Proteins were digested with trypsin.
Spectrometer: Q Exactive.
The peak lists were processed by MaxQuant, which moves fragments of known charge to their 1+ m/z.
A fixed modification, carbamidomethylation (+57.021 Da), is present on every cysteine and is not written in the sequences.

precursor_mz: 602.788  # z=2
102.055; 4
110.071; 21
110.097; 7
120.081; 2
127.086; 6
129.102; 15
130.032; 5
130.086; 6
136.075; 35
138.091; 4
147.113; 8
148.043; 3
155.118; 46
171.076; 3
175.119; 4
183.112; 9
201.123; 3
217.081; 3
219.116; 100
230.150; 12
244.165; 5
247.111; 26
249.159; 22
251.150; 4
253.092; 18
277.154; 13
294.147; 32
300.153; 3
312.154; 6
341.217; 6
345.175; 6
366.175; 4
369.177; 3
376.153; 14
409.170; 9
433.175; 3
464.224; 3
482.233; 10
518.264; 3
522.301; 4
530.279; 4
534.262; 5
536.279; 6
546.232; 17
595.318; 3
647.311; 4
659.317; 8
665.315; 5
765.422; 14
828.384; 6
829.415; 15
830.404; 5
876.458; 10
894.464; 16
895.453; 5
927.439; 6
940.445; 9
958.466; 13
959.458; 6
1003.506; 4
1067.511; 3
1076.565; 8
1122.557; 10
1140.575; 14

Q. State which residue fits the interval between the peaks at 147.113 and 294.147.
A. The residue mass of methionine (M) with oxidation is 147.035, which matches the gap of 147.034.

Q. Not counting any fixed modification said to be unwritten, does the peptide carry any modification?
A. Yes (oxidation on M1 and oxidation on M9).

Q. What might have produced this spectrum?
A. M(ox)VEGLLHDM(ox)K
How sure: almost certain

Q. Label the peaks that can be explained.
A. 219.116 (a2), 294.147 (y2), 247.111 (b2), 110.071 (Imm-H), 253.092 (internal HD), 546.232 (y4), 894.464 (y8-CH4SO), 129.102 (y1-H2O), 829.415 (y7), 765.422 (y7-CH4SO), 376.153 (b3), 958.466 (y8), 230.150 (y2-CH4SO), 482.233 (y4-CH4SO), 183.112 (b2-CH4SO), 409.170 (y3), 940.445 (y8-H2O), 147.113 (y1), 659.317 (y5), 312.154 (b3-CH4SO), 345.175 (y3-CH4SO), 130.086 (y1-NH3), 102.055 (Imm-E), 366.175 (internal LHD), 251.150 (internal LH), 595.318 (y5-CH4SO), 300.153 (internal EGL), 433.175 (b4), 369.177 (b4-CH4SO)

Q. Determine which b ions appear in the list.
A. b2, b3 and b4.

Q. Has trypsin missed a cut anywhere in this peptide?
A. Count: 0.

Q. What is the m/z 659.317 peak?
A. The annotation at m/z 659.317 is y5, which stands for the last 5 residues (LHDMK), charge 1+.